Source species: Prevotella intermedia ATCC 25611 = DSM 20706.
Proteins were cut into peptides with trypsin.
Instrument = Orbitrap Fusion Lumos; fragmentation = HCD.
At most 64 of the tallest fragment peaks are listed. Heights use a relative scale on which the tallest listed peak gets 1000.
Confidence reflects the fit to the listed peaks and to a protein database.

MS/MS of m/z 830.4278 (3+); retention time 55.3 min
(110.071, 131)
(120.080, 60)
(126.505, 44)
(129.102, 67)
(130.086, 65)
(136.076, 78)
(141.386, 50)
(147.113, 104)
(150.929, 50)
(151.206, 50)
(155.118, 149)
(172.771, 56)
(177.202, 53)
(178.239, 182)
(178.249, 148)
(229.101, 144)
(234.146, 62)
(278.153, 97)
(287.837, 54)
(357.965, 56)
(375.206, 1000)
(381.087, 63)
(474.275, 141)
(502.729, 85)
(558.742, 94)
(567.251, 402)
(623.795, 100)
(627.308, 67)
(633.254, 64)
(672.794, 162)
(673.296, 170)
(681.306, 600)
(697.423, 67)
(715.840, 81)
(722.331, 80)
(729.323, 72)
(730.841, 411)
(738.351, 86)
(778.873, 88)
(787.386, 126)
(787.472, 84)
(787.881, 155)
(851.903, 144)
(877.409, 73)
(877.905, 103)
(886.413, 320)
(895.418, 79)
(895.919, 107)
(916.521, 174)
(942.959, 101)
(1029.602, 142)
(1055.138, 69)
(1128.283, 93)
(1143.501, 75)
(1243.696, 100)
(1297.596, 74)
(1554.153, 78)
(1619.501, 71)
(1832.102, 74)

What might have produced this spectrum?
[+26.0157]-KYSTMTHEELDVLESILVPMK
Chance of being right: 0.90

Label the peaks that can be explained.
{"imm. H": 110.07, "y1-H2O": 129.10, "y1-NH3": 130.09, "imm. Y": 136.08, "y1": 147.11, "b1": 155.12, "int. PM": 229.10, "y2": 278.15, "y3": 375.21, "y4": 474.28, "b8^2+": 502.73, "b9-NH3^2+": 558.74, "b9^2+": 567.25, "b10^2+": 623.80, "b11-NH3^2+": 672.79, "b11-NH3^2+ isotope": 673.30, "b11^2+": 681.31, "b12-NH3^2+": 722.33, "b12^2+": 730.84, "b6": 738.35, "b13-NH3^2+": 778.87, "b13^2+": 787.39, "y7": 787.47, "b13^2+ isotope": 787.88, "b14^2+": 851.90, "b15-H2O^2+": 886.41, "b15^2+": 895.42, "b15^2+ isotope": 895.92, "y8": 916.52, "b16-H2O^2+": 942.96, "y9": 1029.60, "y11": 1243.70}

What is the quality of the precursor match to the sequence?
By calculation the m/z is 830.4271, which means an error of +0.9 ppm.

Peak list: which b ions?
b1, b6, b8, b9, b10, b11, b12, b13, b14 and b15.

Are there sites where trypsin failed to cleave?
1, after K1.

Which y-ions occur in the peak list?
y1, y2, y3, y4, y7, y8, y9 and y11.